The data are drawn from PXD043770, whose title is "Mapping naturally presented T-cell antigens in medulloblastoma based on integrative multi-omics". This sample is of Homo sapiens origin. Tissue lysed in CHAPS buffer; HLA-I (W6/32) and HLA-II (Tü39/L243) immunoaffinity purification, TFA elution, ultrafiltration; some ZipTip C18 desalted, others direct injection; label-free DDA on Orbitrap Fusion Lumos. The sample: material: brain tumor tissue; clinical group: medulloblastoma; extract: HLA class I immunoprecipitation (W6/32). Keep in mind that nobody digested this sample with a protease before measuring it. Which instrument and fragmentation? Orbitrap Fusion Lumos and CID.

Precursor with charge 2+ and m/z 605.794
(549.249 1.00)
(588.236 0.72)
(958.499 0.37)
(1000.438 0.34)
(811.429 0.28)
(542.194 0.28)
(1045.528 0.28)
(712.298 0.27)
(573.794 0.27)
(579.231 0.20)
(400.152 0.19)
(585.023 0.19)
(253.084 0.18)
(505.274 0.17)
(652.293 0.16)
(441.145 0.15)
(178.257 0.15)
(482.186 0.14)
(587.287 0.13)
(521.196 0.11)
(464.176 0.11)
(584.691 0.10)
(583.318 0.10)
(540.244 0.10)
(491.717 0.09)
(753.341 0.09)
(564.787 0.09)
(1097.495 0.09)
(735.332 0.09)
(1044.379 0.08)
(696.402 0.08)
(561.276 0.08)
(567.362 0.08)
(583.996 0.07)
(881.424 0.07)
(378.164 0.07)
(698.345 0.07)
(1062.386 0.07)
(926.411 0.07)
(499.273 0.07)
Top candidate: LPSERLDFSM(+15.99)
Posterior probability: 99%
Calculated mass: 1209.5700 Da
Share of listed intensity explained: 47%
Peak identities:
| m/z | ion |
|---|---|
| 253.084 | y2 |
| 400.152 | y3 |
| 491.717 | y8-H2O++ |
| 540.244 | y9-H2O++ |
| 549.249 | y9++ |
| 573.794 | precursor-CH4SO++ |
| 583.318 | b5 |
| 696.402 | b6 |
| 698.345 | int PSERLD |
| 811.429 | b7 |
| 958.499 | b8 |
| 1000.438 | y8 |
| 1045.528 | b9 |
| 1097.495 | y9 |